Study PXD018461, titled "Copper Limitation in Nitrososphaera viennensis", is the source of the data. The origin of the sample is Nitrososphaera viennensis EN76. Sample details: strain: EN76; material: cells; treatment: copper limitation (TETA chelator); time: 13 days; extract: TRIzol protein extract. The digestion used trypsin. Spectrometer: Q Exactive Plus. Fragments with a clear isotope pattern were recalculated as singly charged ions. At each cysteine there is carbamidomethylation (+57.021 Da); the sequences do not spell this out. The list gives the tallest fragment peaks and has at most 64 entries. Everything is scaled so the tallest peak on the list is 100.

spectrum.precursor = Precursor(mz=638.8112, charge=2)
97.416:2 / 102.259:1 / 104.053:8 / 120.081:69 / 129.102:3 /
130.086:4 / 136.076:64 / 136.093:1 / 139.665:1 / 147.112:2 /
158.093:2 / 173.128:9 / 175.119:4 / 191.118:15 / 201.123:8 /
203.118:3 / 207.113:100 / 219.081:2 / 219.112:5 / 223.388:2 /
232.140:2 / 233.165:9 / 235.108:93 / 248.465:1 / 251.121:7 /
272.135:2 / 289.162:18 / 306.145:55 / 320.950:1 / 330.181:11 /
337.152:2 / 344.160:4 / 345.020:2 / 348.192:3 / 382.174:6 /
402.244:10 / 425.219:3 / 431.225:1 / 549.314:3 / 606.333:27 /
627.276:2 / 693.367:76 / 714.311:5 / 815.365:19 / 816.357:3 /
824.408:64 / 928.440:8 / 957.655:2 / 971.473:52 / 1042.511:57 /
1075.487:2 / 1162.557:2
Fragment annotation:
  104.053 M immonium
  120.081 F immonium
  136.076 Y immonium
  158.093 y1-NH3
  175.119 y1
  191.118 int(AF-CO)
  207.113 a2
  219.081 int(MS)
  219.112 int(AF)
  232.140 y2
  235.108 b2
  272.135 y3-NH3
  289.162 y3
  306.145 b3
  382.174 int(YAF)
  402.244 y4
  549.314 y5
  606.333 y6
  693.367 y7
  824.408 y8
  971.473 y9
  1042.511 y10
Peptide matches: {"AYAFMSGFLGGR": 0.99}
Mods: none
Molecular formula: C59H85N15O15S
Mass error: +0.6 ppm
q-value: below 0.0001
Organism: Nitrososphaera viennensis
Precursor neutral mass: 1275.608 Da